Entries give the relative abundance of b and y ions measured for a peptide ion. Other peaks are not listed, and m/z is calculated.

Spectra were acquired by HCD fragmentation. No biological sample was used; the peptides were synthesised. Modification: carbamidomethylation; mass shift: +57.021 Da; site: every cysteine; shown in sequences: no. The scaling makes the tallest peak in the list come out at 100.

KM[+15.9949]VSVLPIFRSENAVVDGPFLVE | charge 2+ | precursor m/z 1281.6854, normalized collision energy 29
148.060 2 y1
276.138 13 b2
360.213 5 y3
375.206 13 b3
462.238 6 b4
561.307 24 b5
604.334 21 y5
661.356 49 y6
674.391 50 b6
771.443 3 b7
776.383 12 y7
794.929 9 b14 2+
844.464 13 b15 2+
875.451 16 y8
884.527 4 b8
893.998 18 b16 2+
951.511 60 b17 2+
974.519 3 y9
980.022 18 b18 2+
1001.536 4 y18 2+
1028.548 9 b19 2+
1031.596 3 b9
1102.083 59 b20 2+
1158.625 100 b21 2+
1159.599 3 y11
1187.697 4 b10
1208.159 81 b22 2+
1403.771 2 b12

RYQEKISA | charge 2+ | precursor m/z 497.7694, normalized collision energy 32
177.087 40 y2
290.171 4 y3
320.172 7 b2
353.188 8 b5 2+
409.730 63 b6 2+
448.230 16 b3
453.246 21 b7 2+
577.273 60 b4
705.368 100 b5
818.452 23 b6

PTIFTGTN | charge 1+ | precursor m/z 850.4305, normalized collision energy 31
199.108 83 b2
291.130 24 y3
312.192 100 b3
392.178 30 y4
459.260 53 b4
539.246 38 y5
560.308 19 b5

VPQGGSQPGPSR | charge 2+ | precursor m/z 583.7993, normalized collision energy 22
175.119 1 y1
197.128 7 b2
325.187 6 b3
382.208 2 b4
439.230 2 b5
485.739 19 y10 2+
513.278 22 y5
526.262 2 b6
534.265 100 y11 2+
641.337 2 y6
654.321 14 b7
728.369 3 y7
785.390 3 y8
842.411 15 y9
970.470 12 y10

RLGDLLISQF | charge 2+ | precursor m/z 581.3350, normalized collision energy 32
166.086 30 y1
294.145 6 y2
334.708 2 b6 2+
381.177 6 y3
391.250 2 b7 2+
434.766 6 b8 2+
442.241 16 b4
555.325 29 b5
668.409 100 b6
781.493 67 b7
868.525 25 b8
996.584 17 b9

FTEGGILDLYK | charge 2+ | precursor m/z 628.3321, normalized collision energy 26
147.113 8 y1
249.123 55 b2
310.176 11 y2
378.166 3 b3
423.260 10 y3
435.187 3 b4
492.209 2 b5
504.274 2 y9 2+
538.287 20 y4
554.798 8 y10 2+
605.293 2 b6
651.371 30 y5
764.455 8 y6
821.477 18 y7
833.404 2 b8
878.498 75 y8
1007.541 100 y9
1108.589 22 y10

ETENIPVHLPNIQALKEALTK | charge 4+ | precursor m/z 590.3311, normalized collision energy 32
147.113 10 y1
231.098 7 b2
248.160 11 y2
345.213 1 y6 2+
361.245 2 y3
372.233 4 y10 3+
401.755 3 y7 2+
432.282 5 y4
437.274 5 y8 2+
442.598 2 y12 3+
474.183 1 b4
501.303 3 y9 2+
525.979 45 y14 3+
557.845 4 y10 2+
559.002 9 y15 3+
561.324 9 y5
587.267 1 b5
591.352 100 y16 3+
614.867 4 y11 2+
629.047 13 y17 3+
663.393 63 y12 2+
667.061 4 y18 3+
689.419 12 y6
710.076 7 y19 3+
719.935 26 y13 2+
743.758 2 y20 3+
788.464 26 y14 2+
802.503 8 y7
837.999 4 y15 2+
873.540 17 y8
886.525 26 y16 2+
899.497 3 b16 2+
1001.599 8 y9
1114.683 2 y10
1228.726 2 y11
1325.779 13 y12
1438.863 1 y13

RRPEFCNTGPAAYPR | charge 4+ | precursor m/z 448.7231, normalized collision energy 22
175.119 1 y1
272.172 8 y2
337.685 39 y6 2+
354.503 7 b8 3+
366.195 3 y7 2+
373.510 3 b9 3+
405.861 2 b10 3+
423.706 4 b6 2+
429.540 2 b11 3+
435.235 13 y3
480.727 12 b7 2+
506.272 27 y4
531.251 7 b8 2+
559.762 100 b9 2+
577.309 22 y5
643.807 11 b11 2+
674.362 23 y6
679.325 6 b12 2+
731.383 4 y7

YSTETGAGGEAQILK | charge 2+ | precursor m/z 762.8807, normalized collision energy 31
147.113 41 y1
251.103 18 b2
260.197 26 y2
352.150 4 b3
373.281 18 y3
481.193 5 b4
501.340 14 y4
522.788 5 y11 2+
572.377 26 y5
701.419 9 y6
758.441 25 y7
815.462 95 y8
886.499 39 y9
943.521 100 y10
1044.568 97 y11
1173.611 22 y12
1274.659 13 y13
1361.691 8 y14

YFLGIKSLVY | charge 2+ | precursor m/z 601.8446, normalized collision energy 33
182.081 100 y1
281.150 18 y2
311.139 93 b2
405.231 2 b7 2+
424.223 7 b3
481.245 24 b4
594.329 7 b5
609.361 22 y5
722.424 10 b6
779.466 35 y7
809.456 23 b7
892.550 39 y8
922.540 31 b8
1021.608 18 b9
1039.619 5 y9

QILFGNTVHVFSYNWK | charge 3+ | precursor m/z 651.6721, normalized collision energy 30
147.113 16 y1
242.150 24 b2
333.192 21 y2
355.234 6 b3
447.235 12 y3
540.767 35 y8 2+
590.301 8 y9 2+
610.298 7 y4
640.825 8 y10 2+
697.330 19 y5
697.846 11 y11 2+
726.357 95 y12 2+
799.891 100 y13 2+
844.399 54 y6
856.433 76 y14 2+
873.483 1 b8
912.975 4 y15 2+
943.467 38 y7
1080.526 54 y8
1179.595 8 y9
1280.642 3 y10
1451.707 3 y12

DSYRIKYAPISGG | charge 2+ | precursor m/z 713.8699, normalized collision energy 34
133.061 12 y2
203.066 7 b2
220.093 37 y3
333.177 6 y4
430.230 69 y5
463.740 5 b7 2+
499.259 29 b8 2+
501.267 17 y6
522.231 31 b4
547.785 40 b9 2+
604.327 25 b10 2+
612.840 2 y11 2+
635.315 19 b5
647.843 9 b11 2+
656.356 9 y12 2+
676.354 3 b12 2+
763.410 33 b6
792.425 3 y8
905.509 1 y9
926.473 29 b7
997.510 100 b8
1094.563 2 b9
1207.647 11 b10

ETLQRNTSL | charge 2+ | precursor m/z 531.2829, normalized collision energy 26
132.102 59 y1
219.134 100 y2
231.098 40 b2
320.182 11 y3
344.182 4 b3
359.696 4 y6 2+
371.696 2 b6 2+
416.238 37 y7 2+
422.220 22 b7 2+
434.225 30 y4
465.736 18 b8 2+
466.762 8 y8 2+
472.240 5 b4
590.326 82 y5
628.341 11 b5
718.384 91 y6
742.384 17 b6
831.468 86 y7
843.432 48 b7
930.464 24 b8
932.516 7 y8